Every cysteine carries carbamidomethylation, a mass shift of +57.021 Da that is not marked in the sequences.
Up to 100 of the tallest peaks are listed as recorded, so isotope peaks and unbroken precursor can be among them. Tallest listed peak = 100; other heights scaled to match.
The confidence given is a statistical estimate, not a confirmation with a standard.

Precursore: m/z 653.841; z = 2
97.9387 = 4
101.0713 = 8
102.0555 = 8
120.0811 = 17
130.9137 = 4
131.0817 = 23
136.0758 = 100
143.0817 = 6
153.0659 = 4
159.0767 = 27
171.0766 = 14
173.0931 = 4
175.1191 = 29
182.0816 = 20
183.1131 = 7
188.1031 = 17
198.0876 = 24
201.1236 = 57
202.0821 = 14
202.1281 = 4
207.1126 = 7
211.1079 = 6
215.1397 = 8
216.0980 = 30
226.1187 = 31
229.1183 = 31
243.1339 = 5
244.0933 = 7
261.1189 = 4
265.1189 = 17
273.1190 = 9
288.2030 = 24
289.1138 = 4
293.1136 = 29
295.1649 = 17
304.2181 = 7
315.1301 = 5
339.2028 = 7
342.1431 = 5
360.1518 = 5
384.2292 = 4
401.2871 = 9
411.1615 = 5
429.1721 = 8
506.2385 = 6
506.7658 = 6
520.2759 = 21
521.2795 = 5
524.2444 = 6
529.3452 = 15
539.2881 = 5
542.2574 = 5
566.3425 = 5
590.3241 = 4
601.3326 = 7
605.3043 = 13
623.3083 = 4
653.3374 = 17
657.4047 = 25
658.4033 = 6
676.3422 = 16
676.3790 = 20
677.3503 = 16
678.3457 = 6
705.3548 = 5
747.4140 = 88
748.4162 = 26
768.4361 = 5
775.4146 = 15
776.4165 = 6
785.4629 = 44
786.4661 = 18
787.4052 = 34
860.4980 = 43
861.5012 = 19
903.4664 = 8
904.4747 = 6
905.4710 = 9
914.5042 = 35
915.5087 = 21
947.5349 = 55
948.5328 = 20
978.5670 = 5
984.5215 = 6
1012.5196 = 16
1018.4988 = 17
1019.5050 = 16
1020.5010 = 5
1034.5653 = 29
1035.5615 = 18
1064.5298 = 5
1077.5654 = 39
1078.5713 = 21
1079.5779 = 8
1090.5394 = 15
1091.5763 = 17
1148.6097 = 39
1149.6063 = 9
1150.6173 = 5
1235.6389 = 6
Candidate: ASGGSSLARPQLY, 99%
Modifications: none
Intensity explained: 56%
Bond coverage: 11 of 12
Species: Synechocystis sp.
Precursor neutral mass: 1305.667 Da
Order not fixed by the main ion series: P10-Q11
Interpreted peaks:
m/z 101.0713: imm(Q)
m/z 131.0817: a2
m/z 136.0758: imm(Y)
m/z 159.0767: b2
m/z 182.0816: y1
m/z 183.1131: internal-SL-18
m/z 188.1031: a3
m/z 198.0876: b3-18
m/z 201.1236: internal-SL
m/z 202.0821: internal-SGG
m/z 202.1281: internal-SL isotope
m/z 216.0980: b3
m/z 226.1187: internal-PQ
m/z 273.1190: b4
m/z 289.1138: internal-SGGS
m/z 295.1649: y2
m/z 339.2028: internal-PQL
m/z 342.1431: b5-18
m/z 360.1518: b5
m/z 429.1721: b6-18
m/z 506.7658: b11(2+)
m/z 520.2759: y4
m/z 521.2795: y4 isotope
m/z 542.2574: b7-18
m/z 676.3790: y5
m/z 747.4140: y6
m/z 748.4162: y6 isotope
m/z 787.4052: b9
m/z 860.4980: y7
m/z 861.5012: y7 isotope
m/z 947.5349: y8
m/z 948.5328: y8 isotope
m/z 984.5215: a11
m/z 1012.5196: b11
m/z 1034.5653: y9
m/z 1035.5615: y9 isotope
m/z 1091.5763: y10
m/z 1148.6097: y11
m/z 1149.6063: y11 isotope
m/z 1150.6173: y11 2nd isotope
m/z 1235.6389: y12

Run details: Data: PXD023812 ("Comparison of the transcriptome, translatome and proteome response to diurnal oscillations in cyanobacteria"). Sample: Synechocystis sp. PCC 6803 substr. GT-I. The sample: strain: PCC 6803 substrain GT-I; material: cells; medium: BG-11; setting: turbidostat photobioreactor, artificial day-night light regime, 7% CO2. Protein cleavage by trypsin. These are HCD spectra acquired on Q Exactive HF.